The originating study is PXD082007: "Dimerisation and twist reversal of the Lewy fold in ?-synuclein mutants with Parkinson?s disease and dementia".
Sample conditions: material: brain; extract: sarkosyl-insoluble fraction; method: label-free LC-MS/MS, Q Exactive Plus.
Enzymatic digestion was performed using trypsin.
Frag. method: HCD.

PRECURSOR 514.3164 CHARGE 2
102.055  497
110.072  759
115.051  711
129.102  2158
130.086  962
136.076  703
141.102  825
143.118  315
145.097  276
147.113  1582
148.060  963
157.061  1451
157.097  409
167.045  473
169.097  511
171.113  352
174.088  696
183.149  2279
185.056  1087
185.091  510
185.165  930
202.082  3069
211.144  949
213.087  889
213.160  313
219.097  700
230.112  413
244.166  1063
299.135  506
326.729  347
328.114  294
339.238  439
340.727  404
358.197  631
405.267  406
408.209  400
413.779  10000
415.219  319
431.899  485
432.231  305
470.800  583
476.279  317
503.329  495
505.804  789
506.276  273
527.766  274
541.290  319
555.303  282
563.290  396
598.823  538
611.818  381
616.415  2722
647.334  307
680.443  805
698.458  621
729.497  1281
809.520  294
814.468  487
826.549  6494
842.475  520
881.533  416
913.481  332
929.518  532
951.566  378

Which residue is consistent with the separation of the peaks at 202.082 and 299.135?
The spacing comes out at 97.053. That corresponds to proline (P), residue mass 97.053.

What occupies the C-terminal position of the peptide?
Lysine [K].

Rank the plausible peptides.
SNPIIRTVK
How sure: 99%
Next best: none close

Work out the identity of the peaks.
129.102 [y1-H2O]; 130.086 [y1-NH3]; 147.113 [y1]; 174.088 [a2]; 183.149 [int. PI-CO]; 185.056 [b2-NH3]; 202.082 [b2]; 211.144 [int. PI]; 299.135 [b3]; 405.267 [y7-NH3^2]; 413.779 [y7^2]; 470.800 [y8^2]; 503.329 [y4]; 505.804 [precursor-NH3^2]; 616.415 [y5]; 680.443 [int. PIIRTV]; 729.497 [y6]; 809.520 [y7-NH3]; 826.549 [y7]